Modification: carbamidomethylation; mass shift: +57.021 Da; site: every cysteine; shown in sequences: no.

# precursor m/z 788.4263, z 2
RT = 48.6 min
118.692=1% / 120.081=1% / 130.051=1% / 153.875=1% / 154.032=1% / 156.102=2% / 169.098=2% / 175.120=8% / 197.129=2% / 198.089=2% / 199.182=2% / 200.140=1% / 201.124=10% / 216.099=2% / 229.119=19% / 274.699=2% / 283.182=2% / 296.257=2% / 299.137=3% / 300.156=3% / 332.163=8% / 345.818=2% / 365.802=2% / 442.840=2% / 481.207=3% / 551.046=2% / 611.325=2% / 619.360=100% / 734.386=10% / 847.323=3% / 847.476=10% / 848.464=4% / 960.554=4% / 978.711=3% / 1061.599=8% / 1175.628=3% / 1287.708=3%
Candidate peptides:
- VEATNTLIDPAYLR	99%
Elemental formula: C70H114N18O23
Precursor mass error: +4.8 ppm
Protein: Cadherin-24 (CDH24, Q86UP0)
Protein's organism: Homo sapiens
Peaks accounted for:
118.692=1% (n/a) / 120.081=1% (n/a) / 130.051=1% (n/a) / 153.875=1% (n/a) / 154.032=1% (n/a) / 156.102=2% (n/a) / 169.098=2% (internal-PA) / 175.120=8% (y1+) / 197.129=2% (n/a) / 198.089=2% (internal-TN-H2O) / 199.182=2% (n/a) / 200.140=1% (n/a) / 201.124=10% (a2+) / 216.099=2% (internal-TN) / 229.119=19% (b2+) / 274.699=2% (n/a) / 283.182=2% (n/a) / 296.257=2% (n/a) / 299.137=3% (n/a) / 300.156=3% (b3+) / 332.163=8% (internal-PAY) / 345.818=2% (n/a) / 365.802=2% (n/a) / 442.840=2% (n/a) / 481.207=3% (n/a) / 551.046=2% (n/a) / 611.325=2% (n/a) / 619.360=100% (y5+) / 734.386=10% (y6+) / 847.323=3% (n/a) / 847.476=10% (y7+) / 848.464=4% (n/a) / 960.554=4% (y8+) / 978.711=3% (n/a) / 1061.599=8% (y9+) / 1175.628=3% (y10+) / 1287.708=3% (n/a)

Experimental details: Material from Homo sapiens was analysed. Protein cleavage by trypsin. Fragmentation: HCD.